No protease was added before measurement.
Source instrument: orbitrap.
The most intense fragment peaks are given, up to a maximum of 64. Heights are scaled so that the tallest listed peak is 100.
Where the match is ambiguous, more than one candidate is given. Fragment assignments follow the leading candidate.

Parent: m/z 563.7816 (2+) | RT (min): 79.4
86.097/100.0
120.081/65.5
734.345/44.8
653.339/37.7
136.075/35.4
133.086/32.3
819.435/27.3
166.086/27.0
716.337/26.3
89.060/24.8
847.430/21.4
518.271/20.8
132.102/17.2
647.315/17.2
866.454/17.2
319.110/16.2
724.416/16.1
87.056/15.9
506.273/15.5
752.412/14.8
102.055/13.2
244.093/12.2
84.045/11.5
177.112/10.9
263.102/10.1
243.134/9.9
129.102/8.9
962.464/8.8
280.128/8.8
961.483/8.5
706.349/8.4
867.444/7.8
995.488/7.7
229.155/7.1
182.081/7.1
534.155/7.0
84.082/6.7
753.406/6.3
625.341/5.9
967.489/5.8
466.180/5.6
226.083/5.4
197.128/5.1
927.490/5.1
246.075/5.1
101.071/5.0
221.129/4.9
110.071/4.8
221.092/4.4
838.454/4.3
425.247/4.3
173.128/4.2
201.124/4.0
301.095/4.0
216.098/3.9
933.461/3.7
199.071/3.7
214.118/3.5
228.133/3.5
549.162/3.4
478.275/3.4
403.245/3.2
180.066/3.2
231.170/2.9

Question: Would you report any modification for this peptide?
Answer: None to report.

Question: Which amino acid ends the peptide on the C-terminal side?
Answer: F (phenylalanine).

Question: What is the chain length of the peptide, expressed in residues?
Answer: Length: 9 residues.

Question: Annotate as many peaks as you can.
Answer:
- 166.086: y1
- 280.128: y2
- 403.245: b3
- 518.271: b4
- 647.315: b5
- 734.345: b6
- 847.430: b7
- 263.102: y2-NH3
- 716.337: b6-H2O
- 706.349: a6
- 819.435: a7
- 173.128: int. SL-CO
- 201.124: int. SL
- 228.133: int. LN
- 84.045: E-H2O immonium
- 86.097: L/I immonium
- 87.056: N immonium
- 102.055: E immonium
- 120.081: F immonium

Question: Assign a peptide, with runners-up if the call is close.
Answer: RVFDESLNF - very high

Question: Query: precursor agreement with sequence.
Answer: Taking 563.7800 as the calculated m/z, the error equals +2.8 ppm.